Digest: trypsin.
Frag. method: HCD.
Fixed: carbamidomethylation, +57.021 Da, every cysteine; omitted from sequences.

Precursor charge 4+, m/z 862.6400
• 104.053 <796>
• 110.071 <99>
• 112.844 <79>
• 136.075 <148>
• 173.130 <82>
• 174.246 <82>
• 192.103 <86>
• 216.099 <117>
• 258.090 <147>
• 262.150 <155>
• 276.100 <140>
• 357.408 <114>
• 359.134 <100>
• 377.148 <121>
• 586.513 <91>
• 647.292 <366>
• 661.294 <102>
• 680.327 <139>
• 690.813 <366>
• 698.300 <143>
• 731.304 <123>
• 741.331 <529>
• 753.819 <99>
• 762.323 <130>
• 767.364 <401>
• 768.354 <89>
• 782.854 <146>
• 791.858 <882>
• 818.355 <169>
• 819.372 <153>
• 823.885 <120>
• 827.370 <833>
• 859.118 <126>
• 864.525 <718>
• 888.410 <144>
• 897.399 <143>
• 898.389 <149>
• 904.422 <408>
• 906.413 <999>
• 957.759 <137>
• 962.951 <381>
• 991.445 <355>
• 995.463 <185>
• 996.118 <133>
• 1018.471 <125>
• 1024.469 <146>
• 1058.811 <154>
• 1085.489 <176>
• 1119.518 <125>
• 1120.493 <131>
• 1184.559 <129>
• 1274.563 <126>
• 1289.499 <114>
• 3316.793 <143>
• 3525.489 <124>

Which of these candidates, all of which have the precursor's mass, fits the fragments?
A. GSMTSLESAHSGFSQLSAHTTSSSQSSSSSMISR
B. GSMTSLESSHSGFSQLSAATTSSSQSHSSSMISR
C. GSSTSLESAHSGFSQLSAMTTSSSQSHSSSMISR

GSMTSLESSHSGFSQLSAATTSSSQSHSSSMISR (B). Count the b and y ions that match: 9 for A, 20 for B and 10 for C.

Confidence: confident, 99%
Ion assignments: y2 (262.15), y6 (680.33), y7 (767.36), y8 (904.42), y9 (991.45), y10 (1119.52), y12^2 (647.29), y13^2 (690.81), y14^2 (741.33), y15^2 (791.86), y16^2 (827.37), y18^2 (906.41), y19^2 (962.95), y28^3 (957.76), y29^3 (995.46), y30^3 (1024.47), b3 (276.10), b4 (377.15), b14^2 (698.30), b15^2 (762.32), y15-H2O^2 (782.85), y18-H2O^2 (897.40), y20-NH3^2 (1018.47), b3-H2O (258.09), b4-H2O (359.13), b15-NH3^2 (753.82), int SQ (216.10), immonium M (104.05), immonium H (110.07)